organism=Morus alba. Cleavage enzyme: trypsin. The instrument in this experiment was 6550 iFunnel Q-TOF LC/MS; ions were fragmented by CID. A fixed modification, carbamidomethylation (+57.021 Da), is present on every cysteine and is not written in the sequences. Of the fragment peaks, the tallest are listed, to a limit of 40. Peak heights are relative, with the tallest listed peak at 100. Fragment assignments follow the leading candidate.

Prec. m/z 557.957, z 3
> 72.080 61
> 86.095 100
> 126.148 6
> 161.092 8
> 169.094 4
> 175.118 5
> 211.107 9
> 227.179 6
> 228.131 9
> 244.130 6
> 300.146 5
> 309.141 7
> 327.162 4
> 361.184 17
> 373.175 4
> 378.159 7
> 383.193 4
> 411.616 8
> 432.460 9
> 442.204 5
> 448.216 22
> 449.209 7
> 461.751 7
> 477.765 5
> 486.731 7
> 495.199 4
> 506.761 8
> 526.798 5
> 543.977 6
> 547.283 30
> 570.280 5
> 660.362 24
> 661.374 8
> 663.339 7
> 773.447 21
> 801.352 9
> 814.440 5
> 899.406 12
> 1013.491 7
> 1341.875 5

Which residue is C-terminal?
Arginine, symbol R.

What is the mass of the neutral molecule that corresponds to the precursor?
It is 1670.849 Da, since (m/z − 1.00728) × 3 gives that value.

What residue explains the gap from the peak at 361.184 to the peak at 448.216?
Delta = 87.032; match: serine (S) (residue mass 87.032).

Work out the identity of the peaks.
175.118: y1 +R; 361.184: y3 +GE; 448.216: y4 +S; 547.283: y5 +V; 660.362: y6 +L; 773.447: y7 +L; 228.131: b2 +VQ; 899.406: b8; 211.107: b2-NH3; 244.130: internal VSG; 72.080: imm V; 86.095: imm L/I

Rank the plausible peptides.
VQVEDDNVLLVSGER (secure)

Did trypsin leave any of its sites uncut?
No site was missed.

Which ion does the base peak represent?
The peak at m/z 86.095 is assigned to imm L/I, which represents the immonium ion of leucine or isoleucine.

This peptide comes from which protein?
SHSP domain-containing protein (L484_003777, W9QZZ7, Morus notabilis), residues 77 to 91; number of other genes with the same peptide: 1.

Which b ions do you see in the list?
b2 and b8.